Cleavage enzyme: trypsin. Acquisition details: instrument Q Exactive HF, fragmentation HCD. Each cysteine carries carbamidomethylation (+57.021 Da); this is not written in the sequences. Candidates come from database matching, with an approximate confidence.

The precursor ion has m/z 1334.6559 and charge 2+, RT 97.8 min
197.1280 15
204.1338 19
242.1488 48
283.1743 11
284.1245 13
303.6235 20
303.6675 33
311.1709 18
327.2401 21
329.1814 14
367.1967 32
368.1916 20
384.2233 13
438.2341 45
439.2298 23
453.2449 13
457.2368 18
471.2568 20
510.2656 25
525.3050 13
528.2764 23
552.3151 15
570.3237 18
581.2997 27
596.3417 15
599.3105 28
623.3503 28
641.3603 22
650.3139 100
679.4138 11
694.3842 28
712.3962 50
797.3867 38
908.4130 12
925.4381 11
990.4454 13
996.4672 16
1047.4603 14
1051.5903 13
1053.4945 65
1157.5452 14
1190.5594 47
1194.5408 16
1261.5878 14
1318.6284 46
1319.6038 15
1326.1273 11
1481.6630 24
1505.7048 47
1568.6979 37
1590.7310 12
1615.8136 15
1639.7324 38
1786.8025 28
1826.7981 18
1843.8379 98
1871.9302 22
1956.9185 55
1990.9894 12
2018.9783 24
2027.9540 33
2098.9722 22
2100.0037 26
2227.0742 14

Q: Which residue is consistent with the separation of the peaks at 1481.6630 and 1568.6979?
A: The residue mass of serine (S) is 87.0320, which matches the gap of 87.0349.

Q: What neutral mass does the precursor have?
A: Multiplying (m/z − 1.00728) by 2 gives a neutral mass of 2667.297 Da.

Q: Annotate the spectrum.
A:
mz,ion
204.1338,y2
367.1967,y3
438.2341,y4
650.3139,y6
797.3867,y7
925.4381,y8
996.4672,y9
1053.4945,y10
1190.5594,y11
1261.5878,y12
1318.6284,y13
1481.6630,y14
1568.6979,y15
1639.7324,y16
1786.8025,y17
1843.8379,y18
1956.9185,y19
2027.9540,y20
2098.9722,y21
2227.0742,y23
1157.5452,y24^2
242.1488,b3
570.3237,b7
641.3603,b8
712.3962,b9
1615.8136,b18
1871.9302,b21
2018.9783,b22
908.4130,y8-NH3
1826.7981,y18-NH3
552.3151,b7-H2O
623.3503,b8-H2O
694.3842,b9-H2O
1326.1273,precursor-NH3^2
284.1245,internal-PDA
329.1814,internal-GALS

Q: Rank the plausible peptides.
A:
  LGALSGAAALGFASYGAHGAQFPDAYGK, probability 99%